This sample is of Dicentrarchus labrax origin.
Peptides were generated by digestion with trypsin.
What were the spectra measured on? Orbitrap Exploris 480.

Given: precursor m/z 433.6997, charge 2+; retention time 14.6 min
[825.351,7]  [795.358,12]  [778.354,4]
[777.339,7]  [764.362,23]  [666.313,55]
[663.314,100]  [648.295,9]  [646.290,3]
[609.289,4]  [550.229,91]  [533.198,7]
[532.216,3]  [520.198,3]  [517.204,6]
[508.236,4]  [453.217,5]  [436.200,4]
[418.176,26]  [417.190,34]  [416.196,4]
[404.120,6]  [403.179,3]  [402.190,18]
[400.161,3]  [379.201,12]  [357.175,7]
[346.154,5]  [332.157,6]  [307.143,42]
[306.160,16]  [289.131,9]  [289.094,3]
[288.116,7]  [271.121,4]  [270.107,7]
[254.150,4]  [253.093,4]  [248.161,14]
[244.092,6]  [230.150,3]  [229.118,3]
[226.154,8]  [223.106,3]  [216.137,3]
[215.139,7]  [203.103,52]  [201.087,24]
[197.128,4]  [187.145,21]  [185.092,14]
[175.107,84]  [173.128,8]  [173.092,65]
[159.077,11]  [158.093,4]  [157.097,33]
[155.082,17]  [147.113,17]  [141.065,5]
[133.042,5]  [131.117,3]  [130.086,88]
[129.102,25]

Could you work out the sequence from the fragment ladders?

Precursor record: m/z 433.6997 | charge 2+ | neutral mass 865.385 Da.

Take water plus a proton (19.018) as the start and read the y series from the C-terminus:
y1 147.113: +128.095 = K
y2 248.161: +101.048 = T
y3 379.201: +131.040 = M
y5 609.289: +230.088 = perhaps E + T (order unknown)
y6 666.313: +57.024 = G
y7 795.358: +129.045 = E
Difference between MH+ and the last y ion: 71.03 = A

Combined: AEG<gap 230.088>MTK. These steps give only the mass of each gap.

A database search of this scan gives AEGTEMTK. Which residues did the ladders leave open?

Gap 230.088 -> TE (230.090)
Its calculated mass is 865.385 Da, and the precursor gives 865.385.

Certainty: 0.99
Ion assignments: 129.10 is y1-H2O | 130.09 is y1-NH3 | 147.11 is y1 | 173.09 is a2 | 201.09 is b2 | 230.15 is y2-H2O | 248.16 is y2 | 379.20 is y3 | 609.29 is y5 | 666.31 is y6 | 777.34 is y7-H2O | 795.36 is y7